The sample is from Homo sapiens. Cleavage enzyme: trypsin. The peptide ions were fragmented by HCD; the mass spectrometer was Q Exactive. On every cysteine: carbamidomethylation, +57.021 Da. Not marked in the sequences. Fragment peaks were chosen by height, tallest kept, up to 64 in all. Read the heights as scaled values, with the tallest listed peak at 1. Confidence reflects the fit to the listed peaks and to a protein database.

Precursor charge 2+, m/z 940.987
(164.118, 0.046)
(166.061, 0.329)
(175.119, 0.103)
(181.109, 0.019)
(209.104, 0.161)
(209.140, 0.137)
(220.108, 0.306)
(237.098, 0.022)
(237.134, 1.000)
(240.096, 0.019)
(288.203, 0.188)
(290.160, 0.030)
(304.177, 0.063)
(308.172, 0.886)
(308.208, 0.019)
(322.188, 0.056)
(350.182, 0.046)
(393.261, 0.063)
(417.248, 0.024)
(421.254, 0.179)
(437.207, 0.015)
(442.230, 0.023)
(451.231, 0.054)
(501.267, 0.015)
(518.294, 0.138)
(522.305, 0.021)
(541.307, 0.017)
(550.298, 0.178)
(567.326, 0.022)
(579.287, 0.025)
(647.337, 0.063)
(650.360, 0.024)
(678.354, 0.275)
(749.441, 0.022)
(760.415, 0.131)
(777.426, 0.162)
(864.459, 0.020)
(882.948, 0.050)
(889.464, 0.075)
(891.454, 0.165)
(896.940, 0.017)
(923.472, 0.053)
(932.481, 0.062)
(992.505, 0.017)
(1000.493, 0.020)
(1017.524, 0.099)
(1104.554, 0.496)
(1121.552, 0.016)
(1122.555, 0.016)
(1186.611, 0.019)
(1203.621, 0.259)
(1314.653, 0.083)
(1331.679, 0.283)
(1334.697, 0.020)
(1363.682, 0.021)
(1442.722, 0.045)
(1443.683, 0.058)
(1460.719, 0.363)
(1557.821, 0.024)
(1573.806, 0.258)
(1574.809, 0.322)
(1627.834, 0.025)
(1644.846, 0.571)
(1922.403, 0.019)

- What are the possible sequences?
  VHALEQVSQELETQ[Deamidated]LR 99%

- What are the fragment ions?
  y1 = 175.119 | int. HA-CO = 181.109 | int. HA = 209.104 | a2 = 209.140 | b2 = 237.134 | y2 = 288.203 | b3-H2O = 290.160 | b3 = 308.172 | int. HAL = 322.188 | a4 = 393.261 | y3 = 417.248 | b4 = 421.254 | int. ALEQ = 442.230 | int. HALE = 451.231 | y4-NH3 = 501.267 | y4 = 518.294 | a5 = 522.305 | b5 = 550.298 | y5 = 647.337 | a6 = 650.360 | b6 = 678.354 | y6 = 760.415 | b7 = 777.426 | b8 = 864.459 | y15-NH3²⁺ = 882.948 | y7 = 889.464 | y15²⁺ = 891.454 | parent-NH3²⁺ = 932.481 | b9 = 992.505 | y8-NH3 = 1000.493 | y8 = 1017.524 | y9 = 1104.554 | b10 = 1121.552 | b10 M+1 = 1122.555 | y10 = 1203.621 | y11-NH3 = 1314.653 | y11 = 1331.679 | b12 = 1363.682 | y12-H2O = 1442.722 | y12-NH3 = 1443.683 | y12 = 1460.719 | y13 = 1573.806 | y13 M+1 = 1574.809 | y14-NH3 = 1627.834 | y14 = 1644.846

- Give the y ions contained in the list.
  y1, y2, y3, y4, y5, y6, y7, y8, y9, y10, y11, y12, y13, y14 and y15.

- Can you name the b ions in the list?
  b2, b3, b4, b5, b6, b7, b8, b9, b10 and b12.

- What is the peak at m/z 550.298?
  The identity of the m/z 550.298 peak is b5: the first 5 residues (VHALE), charge 1+.